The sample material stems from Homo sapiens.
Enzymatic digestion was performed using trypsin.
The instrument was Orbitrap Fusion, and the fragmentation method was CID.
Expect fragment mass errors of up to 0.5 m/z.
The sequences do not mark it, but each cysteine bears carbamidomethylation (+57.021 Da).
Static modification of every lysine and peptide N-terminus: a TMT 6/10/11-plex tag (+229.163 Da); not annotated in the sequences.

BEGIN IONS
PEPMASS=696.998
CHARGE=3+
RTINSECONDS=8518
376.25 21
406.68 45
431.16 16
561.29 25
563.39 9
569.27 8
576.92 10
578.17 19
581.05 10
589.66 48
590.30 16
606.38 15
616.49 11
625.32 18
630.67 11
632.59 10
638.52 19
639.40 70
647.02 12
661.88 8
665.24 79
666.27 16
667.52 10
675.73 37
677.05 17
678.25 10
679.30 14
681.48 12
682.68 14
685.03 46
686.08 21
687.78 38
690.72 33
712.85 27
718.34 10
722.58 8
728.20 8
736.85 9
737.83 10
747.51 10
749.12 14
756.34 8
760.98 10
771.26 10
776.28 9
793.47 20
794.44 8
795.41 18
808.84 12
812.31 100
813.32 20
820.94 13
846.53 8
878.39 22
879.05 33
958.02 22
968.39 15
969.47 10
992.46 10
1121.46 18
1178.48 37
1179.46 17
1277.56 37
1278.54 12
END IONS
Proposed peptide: FWWENEGVFSM(ox)QQR, very strong, 99%
Mods: oxidation on M11; Chemical formula: C93[13C]4H134N23[15N]O26S; Calculated mass: 2087.9726 Da; Share of listed intensity explained: 53%; Backbone bonds with an ion: 10 of 13; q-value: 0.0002; Organism: Homo sapiens
Peak assignments: y3+ (431.16); y4+ (578.17); y5+ (665.24); y6+ (812.31); y6++ (406.68); y8+ (968.39); y10++ (606.38); b2+ (563.39); b4+ (878.39); b5+ (992.46); b6+ (1121.46); b7+ (1178.48); b7++ (589.66); b8+ (1277.56); b8++ (639.40); b9++ (712.85); b10++ (756.34); b13++ (958.02); b10-H2O++ (747.51); b11-H2O++ (820.94); y5+ isotope (666.27); y6+ isotope (813.32); y8+ isotope (969.47); b7+ isotope (1179.46); b8+ isotope (1278.54)